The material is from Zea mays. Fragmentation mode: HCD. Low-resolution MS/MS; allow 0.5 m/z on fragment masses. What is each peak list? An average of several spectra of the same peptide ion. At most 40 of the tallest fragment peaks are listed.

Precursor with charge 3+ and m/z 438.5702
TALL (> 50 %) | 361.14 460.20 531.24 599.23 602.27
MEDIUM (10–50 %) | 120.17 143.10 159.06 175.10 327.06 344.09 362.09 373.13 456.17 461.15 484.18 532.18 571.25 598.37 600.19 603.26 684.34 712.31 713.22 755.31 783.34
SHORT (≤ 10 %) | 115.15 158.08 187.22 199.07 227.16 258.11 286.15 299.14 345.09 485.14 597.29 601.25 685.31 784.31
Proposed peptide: DTRPELAAVWR, probability 99%
Monoisotopic mass: 1312.6888 Da
Matched intensity: 75%
Bond coverage: 7 of 10
Order taken from the database: D1-R3, P4-E5
Identified fragments: y1-17 = 158.08, imm W = 159.06, y1 = 175.10, b3^2 = 187.22, b2-18 = 199.07, y2-17 = 344.09, y2 = 361.14, y2 isotope = 362.09, b3 = 373.13, y3 = 460.20, y3 isotope = 461.15, y4 = 531.24, y4 isotope = 532.18, b5 = 599.23, b5 isotope = 600.19, y5 = 602.27, y5 isotope = 603.26, b6 = 712.31, b6 isotope = 713.22, b7 = 783.34, b7 isotope = 784.31